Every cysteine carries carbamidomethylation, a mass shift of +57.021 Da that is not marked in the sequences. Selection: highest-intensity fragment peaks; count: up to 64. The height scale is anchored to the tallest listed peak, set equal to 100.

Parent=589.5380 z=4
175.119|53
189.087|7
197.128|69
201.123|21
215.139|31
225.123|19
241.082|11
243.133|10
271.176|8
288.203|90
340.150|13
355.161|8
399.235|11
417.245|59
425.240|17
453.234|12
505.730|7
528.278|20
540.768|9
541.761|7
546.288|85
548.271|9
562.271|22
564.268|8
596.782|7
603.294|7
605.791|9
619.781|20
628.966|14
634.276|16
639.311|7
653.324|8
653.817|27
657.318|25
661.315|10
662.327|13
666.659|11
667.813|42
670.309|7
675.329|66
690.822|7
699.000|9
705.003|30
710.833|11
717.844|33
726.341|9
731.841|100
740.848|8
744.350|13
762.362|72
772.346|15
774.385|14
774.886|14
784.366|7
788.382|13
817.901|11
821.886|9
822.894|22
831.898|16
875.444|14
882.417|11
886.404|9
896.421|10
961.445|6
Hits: {"ELDILEVYLPEQLSEEELR + a calcium ion in place of two protons (+37.947 Da) (site open)": "90%"}
Species: Bacillus subtilis | Measured neutral mass: 2354.123 Da
Fragment ions: 288.20 is y2, 546.29 is y4, 762.36 is y6, 675.33 is y5, 417.25 is y3, 175.12 is y1, 215.14 is a2, 657.32 is y5-H2O, 201.12 is int LS, 528.28 is y4-H2O, 225.12 is b2-H2O, 634.28 is y10++, 772.35 is y12++, 875.44 is y7, 744.35 is y6-H2O, 340.15 is b3-H2O, 453.23 is b4-H2O, 399.24 is y3-H2O, 243.13 is b2, 821.89 is y13++, 886.40 is y14++, 271.18 is y2-NH3, 690.82 is y11++

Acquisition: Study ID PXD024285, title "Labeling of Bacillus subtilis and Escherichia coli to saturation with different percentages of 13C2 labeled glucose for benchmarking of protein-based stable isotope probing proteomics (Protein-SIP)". The study's record names Escherichia coli and Bacillus subtilis subsp. subtilis 6051-HGW. Conditions of this sample: strain: ATCC 6051; material: cells; medium: Bacillus minimal medium with glucose; treatment: glucose-2-13C labeling; dose: 0% 13C2 glucose (natural abundance). The proteins had been digested by trypsin. Instrument: Q Exactive Plus, HCD.